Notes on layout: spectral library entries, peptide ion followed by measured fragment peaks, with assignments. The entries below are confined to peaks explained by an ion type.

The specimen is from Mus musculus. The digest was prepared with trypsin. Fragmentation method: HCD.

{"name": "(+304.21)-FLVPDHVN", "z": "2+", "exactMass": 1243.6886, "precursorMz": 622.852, "mz": [120.08, 232.13, 305.21, 350.15, 369.19, 449.21, 452.28, 507.29, 556.82, 563.26, 565.37, 581.27, 614.34, 636.44, 664.44, 680.33, 876.51, 1013.57], "abundance": [785, 538, 401, 1695, 736, 732, 1166, 3645, 375, 304, 3396, 1466, 484, 631, 9999, 334, 6991, 456], "ion": ["imm. F", "y2+", "whole tag", "internal PDH", "y3+", "internal VPDH", "b1+", "b6++", "b7++", "y5-H2O+", "b2+", "y5+", "prec-NH3++", "a3+", "b3+", "y6+", "b5+", "b6+"]}
Match confidence: 0.95

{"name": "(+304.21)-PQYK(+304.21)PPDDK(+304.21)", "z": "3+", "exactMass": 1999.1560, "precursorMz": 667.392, "mz": [305.21, 425.17, 438.24, 451.32, 502.33, 530.33, 563.35, 566.35, 611.88, 654.40, 661.72, 665.40, 681.38, 693.39, 717.92, 735.93, 736.43, 775.43, 778.43, 821.49, 857.47, 875.48, 1097.70, 1125.69, 1307.79], "abundance": [1892, 366, 845, 2273, 269, 1145, 5341, 1558, 333, 707, 332, 567, 527, 1337, 1161, 362, 425, 1022, 1707, 398, 456, 9999, 241, 1367, 222], "ion": ["whole tag", "internal PPDD", "y5++", "y1+", "a2+", "b2+", "b4++", "y2+", "b5++", "y6++", "prec-NH3+++", "a3+", "y3+", "b3+", "b7++", "y7++", "y7++ M+1", "b8++", "y4+", "internal QYK(+304.21)P", "y5-H2O+", "y5+", "a4+", "b4+", "y6+"]}
Match confidence: 0.99